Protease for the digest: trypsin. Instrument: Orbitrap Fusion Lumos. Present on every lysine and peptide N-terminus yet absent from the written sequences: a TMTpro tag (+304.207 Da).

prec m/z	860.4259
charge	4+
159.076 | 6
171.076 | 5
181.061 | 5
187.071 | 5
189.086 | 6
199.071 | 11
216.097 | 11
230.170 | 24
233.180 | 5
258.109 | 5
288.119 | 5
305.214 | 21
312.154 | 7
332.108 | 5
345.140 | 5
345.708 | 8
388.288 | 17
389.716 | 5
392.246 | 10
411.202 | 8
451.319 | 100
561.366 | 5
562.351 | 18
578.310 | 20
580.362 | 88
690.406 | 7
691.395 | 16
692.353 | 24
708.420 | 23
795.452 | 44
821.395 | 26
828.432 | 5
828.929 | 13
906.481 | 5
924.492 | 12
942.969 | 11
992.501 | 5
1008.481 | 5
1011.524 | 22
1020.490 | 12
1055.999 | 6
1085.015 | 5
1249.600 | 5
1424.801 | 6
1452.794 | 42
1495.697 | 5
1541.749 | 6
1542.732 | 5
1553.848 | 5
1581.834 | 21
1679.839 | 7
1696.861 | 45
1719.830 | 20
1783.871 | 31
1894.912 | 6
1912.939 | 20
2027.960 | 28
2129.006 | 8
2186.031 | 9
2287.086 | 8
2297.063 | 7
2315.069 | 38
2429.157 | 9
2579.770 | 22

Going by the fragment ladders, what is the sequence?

The 4+ precursor ion, m/z 860.4259, has neutral mass 3437.674 Da.

Take water plus a proton (19.018) as the start and read the y series from the C-terminus:
y1 451.319: +432.301 = K(+304.21)
y2 580.362: +129.043 = E
y3 708.420: +128.058 = Q
y4 795.452: +87.032 = S
y5 924.492: +129.040 = E
y6 1011.524: +87.032 = S
Beyond the last y ion, up to the whole peptide (MH+): 2427.16 = a gap (residues unknown)

b ladder, read from the N-terminal end, beginning with a proton (1.007):
b1 392.246: +391.239 = S with the terminal +304.21
b(n) 578.310: +186.064 = tentatively W, or A + D, or E + G, order unknown
b(n) 692.353: +114.043 = N
b(n) 821.395: +129.042 = E
b(n) 1020.490: +199.095 = tentatively A + Q, order unknown
b(n) 1452.794: +432.304 = K(+304.21)
b(n) 1581.834: +129.040 = E
b(n) 1696.861: +115.027 = D
b(n) 1912.939: +216.078 = tentatively C + L/I, or D + T, or E + S, order unknown
b(n) 2027.960: +115.021 = D
b(n) 2129.006: +101.046 = T
b(n) 2186.031: +57.025 = G
b(n) 2315.069: +129.038 = E

The complement of y 1011.524 lies 113.10 from b 2315.069: L/I

Partial sequence: S[186.064 Da]NE[199.095 Da]KED[216.078 Da]DTGELSESQEK. Any L could be I.

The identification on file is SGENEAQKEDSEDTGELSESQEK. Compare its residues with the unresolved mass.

186.064: GE, 186.064 by calculation
199.095: AQ, 199.096 by calculation
216.078: SE, 216.075 by calculation
Total: 3437.674 Da calculated, 3437.674 Da from the precursor.

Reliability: 0.99
Annotated peaks: 159.076 internal TG | 187.071 internal GE | 216.097 internal SQ | 258.109 internal QE | 288.119 internal TGE | 305.214 cleaved tag | 332.108 internal EDS | 345.140 internal ESQ | 345.708 y3-H2O++ | 389.716 y4-NH3++ | 392.246 b1 | 451.319 y1 | 561.366 internal QK | 562.351 y2-H2O | 578.310 b3 | 580.362 y2 | 690.406 y3-H2O | 691.395 y3-NH3 | 692.353 b4 | 708.420 y3 | 795.452 y4 | 821.395 b5 | 906.481 y5-H2O | 924.492 y5 | 992.501 a7 | 1011.524 y6 | 1020.490 b7 | 1055.999 b14-H2O++ | 1085.015 b15-NH3++ | 1424.801 a8 | 1452.794 b8 | 1553.848 a9 | 1581.834 b9 | 1679.839 b10-NH3 | 1696.861 b10 | 1894.912 b12-H2O | 1912.939 b12 | 2027.960 b13 | 2129.006 b14 | 2186.031 b15 | 2287.086 a16 | 2297.063 b16-H2O | 2315.069 b16